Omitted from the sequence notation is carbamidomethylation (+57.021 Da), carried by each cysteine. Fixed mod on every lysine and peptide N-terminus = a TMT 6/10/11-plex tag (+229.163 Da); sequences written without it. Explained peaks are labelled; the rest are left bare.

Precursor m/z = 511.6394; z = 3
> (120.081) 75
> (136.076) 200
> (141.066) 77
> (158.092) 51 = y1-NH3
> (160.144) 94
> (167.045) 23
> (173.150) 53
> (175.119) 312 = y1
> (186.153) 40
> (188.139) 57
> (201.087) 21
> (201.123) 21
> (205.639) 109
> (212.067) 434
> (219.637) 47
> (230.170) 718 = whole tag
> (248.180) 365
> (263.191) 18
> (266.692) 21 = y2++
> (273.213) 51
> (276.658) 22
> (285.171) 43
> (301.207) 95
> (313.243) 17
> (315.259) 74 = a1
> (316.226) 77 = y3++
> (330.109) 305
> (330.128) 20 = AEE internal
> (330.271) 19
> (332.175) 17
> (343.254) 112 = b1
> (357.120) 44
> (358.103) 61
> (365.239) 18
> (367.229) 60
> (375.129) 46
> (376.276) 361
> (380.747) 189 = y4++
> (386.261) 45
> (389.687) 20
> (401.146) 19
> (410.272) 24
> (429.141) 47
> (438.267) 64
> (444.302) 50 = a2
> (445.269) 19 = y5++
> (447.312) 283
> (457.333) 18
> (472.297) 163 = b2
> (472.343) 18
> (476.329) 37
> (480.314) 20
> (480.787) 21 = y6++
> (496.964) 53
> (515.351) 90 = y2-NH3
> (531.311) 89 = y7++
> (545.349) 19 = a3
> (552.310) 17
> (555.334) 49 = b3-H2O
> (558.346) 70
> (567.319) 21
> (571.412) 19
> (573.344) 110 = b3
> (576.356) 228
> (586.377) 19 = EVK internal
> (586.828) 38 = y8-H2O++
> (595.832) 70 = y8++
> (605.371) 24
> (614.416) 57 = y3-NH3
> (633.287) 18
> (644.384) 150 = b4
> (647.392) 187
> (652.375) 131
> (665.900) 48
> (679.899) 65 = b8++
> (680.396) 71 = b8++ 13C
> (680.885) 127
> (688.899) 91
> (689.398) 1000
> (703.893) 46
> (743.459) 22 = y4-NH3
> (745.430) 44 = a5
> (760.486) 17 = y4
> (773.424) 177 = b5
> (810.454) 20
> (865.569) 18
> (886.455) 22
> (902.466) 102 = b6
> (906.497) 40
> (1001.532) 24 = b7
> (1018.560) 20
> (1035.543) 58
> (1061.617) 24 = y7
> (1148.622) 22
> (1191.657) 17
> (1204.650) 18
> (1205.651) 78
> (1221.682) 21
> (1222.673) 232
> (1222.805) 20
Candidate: LETAEEVKR (confidence 99%)
Monoisotopic mass: 1531.8976 Da
Intensity explained: 34%
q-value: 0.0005
From protein: Myosin-9 (MYH9, P35579)
Protein positions: 1380-1388
Neutral mass: 1531.896 Da
Cleavage: one end was not made by the enzyme

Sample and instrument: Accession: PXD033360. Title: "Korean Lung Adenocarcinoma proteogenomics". organism=Homo sapiens. Sample conditions: material: lung tissue; clinical group: never-smoker lung adenocarcinoma without EGFR or ALK alteration; extract: tryptic peptides, high-pH reversed-phase fraction, global proteome; fraction: 9. Proteolysis: trypsin. Data were collected with HCD fragmentation on Q Exactive.